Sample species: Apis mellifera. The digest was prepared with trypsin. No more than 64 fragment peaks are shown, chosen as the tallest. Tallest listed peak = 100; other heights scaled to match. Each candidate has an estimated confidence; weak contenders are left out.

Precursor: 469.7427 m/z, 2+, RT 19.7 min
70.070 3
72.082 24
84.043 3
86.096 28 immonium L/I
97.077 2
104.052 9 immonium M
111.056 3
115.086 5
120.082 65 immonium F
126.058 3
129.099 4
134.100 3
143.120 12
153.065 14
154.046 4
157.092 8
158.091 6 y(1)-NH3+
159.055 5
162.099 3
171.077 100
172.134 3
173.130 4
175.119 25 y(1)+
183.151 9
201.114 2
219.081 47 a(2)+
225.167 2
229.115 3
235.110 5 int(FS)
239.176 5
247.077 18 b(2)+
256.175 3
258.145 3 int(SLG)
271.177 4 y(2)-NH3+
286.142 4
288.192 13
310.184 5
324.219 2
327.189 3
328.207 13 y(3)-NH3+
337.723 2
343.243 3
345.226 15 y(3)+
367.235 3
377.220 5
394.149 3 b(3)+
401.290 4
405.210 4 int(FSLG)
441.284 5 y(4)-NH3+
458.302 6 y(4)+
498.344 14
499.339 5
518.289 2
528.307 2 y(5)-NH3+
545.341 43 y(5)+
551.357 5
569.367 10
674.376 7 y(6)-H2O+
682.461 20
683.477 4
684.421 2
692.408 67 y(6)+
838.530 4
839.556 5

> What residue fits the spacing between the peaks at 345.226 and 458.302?
Between the peaks lies a gap of 113.076, matching leucine or isoleucine (L/I), for which the residue mass is 113.084.

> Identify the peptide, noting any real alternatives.
- DMFSLGIR (confident)